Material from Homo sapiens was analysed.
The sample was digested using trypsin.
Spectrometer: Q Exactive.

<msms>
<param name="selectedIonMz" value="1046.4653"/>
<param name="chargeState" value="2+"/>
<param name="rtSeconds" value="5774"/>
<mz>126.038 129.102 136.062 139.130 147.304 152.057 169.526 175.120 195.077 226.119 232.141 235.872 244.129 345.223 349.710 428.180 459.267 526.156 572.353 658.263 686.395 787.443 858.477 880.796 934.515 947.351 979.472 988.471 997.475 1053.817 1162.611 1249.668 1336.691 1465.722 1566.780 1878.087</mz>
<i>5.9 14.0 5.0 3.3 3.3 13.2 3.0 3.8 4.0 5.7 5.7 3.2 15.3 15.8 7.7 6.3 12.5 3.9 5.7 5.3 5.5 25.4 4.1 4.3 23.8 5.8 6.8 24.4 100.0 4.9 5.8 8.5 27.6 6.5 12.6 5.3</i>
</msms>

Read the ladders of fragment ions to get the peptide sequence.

Neutral mass 2090.916 Da (precursor m/z 1046.4653, 2+).

We read the y series from the C-terminus, starting from water plus a proton (19.018):
y1 175.120: +156.102 = R
y2 232.141: +57.021 = G
y3 345.223: +113.082 = L/I
y4 459.267: +114.044 = N
y5 572.353: +113.086 = L/I
y6 686.395: +114.042 = N
y7 787.443: +101.048 = T
y8 934.515: +147.072 = F
y10 1162.611: +228.096 = perhaps D + L/I, or E + V, or M + P, or N + N (order unknown)
y12 1336.691: +174.080 = a gap consistent with S + S
y13 1465.722: +129.031 = E
y14 1566.780: +101.058 = T
Last y ion to MH+: 525.14 = a gap that this step does not resolve

b ladder (N-terminus first), start = proton (1.007):
b2 244.129: +243.122 = perhaps D + K, or R + S (order unknown)
b ion 526.156: +282.027 = a gap that this step does not resolve

Partial sequence: [243.122 Da][282.027 Da]TE[174.080 Da][228.096 Da]FTNLNLGR. L is written for L/I.

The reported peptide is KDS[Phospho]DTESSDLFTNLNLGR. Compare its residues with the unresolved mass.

243.122 = KD (calculated 243.122)
282.027 = S[Phospho]D (calculated 282.025)
174.080 = SS (calculated 174.064)
228.096 = DL (calculated 228.111)
Whole peptide: calculated 2090.916 Da, measured 2090.916.

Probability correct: 0.99
Peak assignments: 175.120 y1, 226.119 b2-H2O, 232.141 y2, 244.129 b2, 345.223 y3, 428.180 b4-H3PO4, 459.267 y4, 526.156 b4, 572.353 y5, 658.263 b6-H3PO4, 686.395 y6, 787.443 y7, 934.515 y8, 947.351 b9-H3PO4, 997.475 precursor-H3PO4++, 1162.611 y10, 1249.668 y11, 1336.691 y12, 1465.722 y13, 1566.780 y14